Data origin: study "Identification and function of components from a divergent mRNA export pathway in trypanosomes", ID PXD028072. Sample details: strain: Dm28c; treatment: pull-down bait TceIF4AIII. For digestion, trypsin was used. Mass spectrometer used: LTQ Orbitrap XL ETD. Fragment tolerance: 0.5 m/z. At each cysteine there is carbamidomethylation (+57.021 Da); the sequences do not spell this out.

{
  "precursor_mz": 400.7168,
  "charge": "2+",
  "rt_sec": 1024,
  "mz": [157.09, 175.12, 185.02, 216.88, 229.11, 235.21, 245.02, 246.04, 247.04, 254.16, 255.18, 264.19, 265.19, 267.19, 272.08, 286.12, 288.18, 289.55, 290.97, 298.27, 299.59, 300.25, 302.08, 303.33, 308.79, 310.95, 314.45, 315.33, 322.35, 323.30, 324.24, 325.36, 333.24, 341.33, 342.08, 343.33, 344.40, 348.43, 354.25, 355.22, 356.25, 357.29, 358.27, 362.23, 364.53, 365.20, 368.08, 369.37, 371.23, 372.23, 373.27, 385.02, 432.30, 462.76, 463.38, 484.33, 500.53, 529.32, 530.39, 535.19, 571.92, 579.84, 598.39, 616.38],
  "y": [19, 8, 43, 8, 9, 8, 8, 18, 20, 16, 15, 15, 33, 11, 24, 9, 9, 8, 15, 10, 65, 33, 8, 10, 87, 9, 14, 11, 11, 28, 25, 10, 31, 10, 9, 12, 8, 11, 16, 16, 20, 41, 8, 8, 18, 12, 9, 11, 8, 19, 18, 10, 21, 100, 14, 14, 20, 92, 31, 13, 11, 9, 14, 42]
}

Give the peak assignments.
y(5) (529.32); y(6)^2 (308.79); b(2) (185.02); y(6) (616.38); y(7)^2 (357.29); y(5)^2 (265.19); y(5) iso1 (530.39); y(3) (333.24); b(3) (272.08); y(4) (432.30); a(2) or y(1)-18 (157.09); b(3)-18 (254.16); y(2)-17 (229.11); y(1) (175.12); y(4)^2 (216.88)

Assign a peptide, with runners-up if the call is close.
{"SPSPVSAR": 0.99}

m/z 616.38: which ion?
At m/z 616.38: y(6), corresponding to the last 6 residues (SPVSAR), charge 1+.

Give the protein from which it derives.
Uncharacterized protein (TCDM_01030, V5DS51), residues 48 to 55.